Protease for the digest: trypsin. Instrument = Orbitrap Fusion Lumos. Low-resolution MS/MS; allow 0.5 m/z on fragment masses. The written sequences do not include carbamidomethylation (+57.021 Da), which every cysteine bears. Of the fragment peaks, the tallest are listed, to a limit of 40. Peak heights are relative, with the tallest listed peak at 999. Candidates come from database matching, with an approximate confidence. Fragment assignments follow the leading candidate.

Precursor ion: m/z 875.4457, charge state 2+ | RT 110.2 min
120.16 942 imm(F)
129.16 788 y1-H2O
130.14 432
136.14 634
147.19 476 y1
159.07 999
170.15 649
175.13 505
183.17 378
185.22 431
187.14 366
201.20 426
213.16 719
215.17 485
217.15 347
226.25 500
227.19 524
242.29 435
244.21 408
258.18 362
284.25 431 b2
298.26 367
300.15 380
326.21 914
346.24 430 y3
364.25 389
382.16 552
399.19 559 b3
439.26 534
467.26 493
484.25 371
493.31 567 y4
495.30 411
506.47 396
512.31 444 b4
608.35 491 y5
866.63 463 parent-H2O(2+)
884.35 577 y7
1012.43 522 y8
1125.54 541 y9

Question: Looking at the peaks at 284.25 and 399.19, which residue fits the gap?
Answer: Spacing 114.94 -> aspartate (D), residue mass 115.03.

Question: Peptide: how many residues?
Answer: 14 residues in total.

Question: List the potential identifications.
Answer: WPDILLQFEDFAQK
Confidence in the match: 0.99